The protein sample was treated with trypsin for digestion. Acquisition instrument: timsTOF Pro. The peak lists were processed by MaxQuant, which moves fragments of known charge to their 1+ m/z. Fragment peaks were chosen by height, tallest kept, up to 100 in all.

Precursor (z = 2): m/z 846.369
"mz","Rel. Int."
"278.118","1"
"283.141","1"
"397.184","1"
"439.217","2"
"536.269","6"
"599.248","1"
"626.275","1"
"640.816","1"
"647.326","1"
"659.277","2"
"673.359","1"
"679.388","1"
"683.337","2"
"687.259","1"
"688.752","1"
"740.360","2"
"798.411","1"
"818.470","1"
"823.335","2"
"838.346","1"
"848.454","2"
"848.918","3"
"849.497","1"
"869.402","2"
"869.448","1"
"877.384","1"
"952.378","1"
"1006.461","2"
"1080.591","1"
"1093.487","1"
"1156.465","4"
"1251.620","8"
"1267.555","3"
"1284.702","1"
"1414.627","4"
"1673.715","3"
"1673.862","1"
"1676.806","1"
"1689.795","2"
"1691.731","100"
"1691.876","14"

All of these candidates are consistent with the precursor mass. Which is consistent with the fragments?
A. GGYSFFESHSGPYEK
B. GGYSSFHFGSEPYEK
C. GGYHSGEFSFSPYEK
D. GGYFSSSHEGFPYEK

Final answer: D, GGYFSSSHEGFPYEK. Looking at matched b and y ions, we get 6 for A, 7 for B, 5 for C and 13 for D.

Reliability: 99%
Identified fragments: 439.217 -> y3, 536.269 -> y4, 683.337 -> y5, 740.360 -> y6, 869.402 -> y7, 1006.461 -> y8, 1093.487 -> y9, 1267.555 -> y11, 1414.627 -> y12, 599.248 -> b6, 823.335 -> b8, 952.378 -> b9, 1156.465 -> b11, 1691.731 -> precursor